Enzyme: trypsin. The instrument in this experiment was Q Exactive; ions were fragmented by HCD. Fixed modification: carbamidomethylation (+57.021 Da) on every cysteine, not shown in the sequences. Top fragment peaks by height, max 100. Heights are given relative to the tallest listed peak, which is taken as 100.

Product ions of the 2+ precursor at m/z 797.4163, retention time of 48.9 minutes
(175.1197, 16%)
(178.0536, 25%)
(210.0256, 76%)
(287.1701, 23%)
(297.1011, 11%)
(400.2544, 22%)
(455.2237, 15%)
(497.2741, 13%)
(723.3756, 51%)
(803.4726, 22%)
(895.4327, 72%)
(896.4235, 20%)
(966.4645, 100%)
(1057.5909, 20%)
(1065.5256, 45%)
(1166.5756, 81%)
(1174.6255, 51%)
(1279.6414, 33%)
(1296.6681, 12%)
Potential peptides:
#1 GSGLLTVAGDGSYQLR	0.90
Modifications: none
Molecular formula: C68H112N20O24
Calculated mass: 1592.8158 Da
Mass error: +1.4 ppm
Explained intensity: 56%
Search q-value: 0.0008
Marked peaks: 175.1197 is y1, 723.3756 is y6, 895.4327 is y8, 966.4645 is y9, 1065.5256 is y10, 1166.5756 is y11, 1279.6414 is y12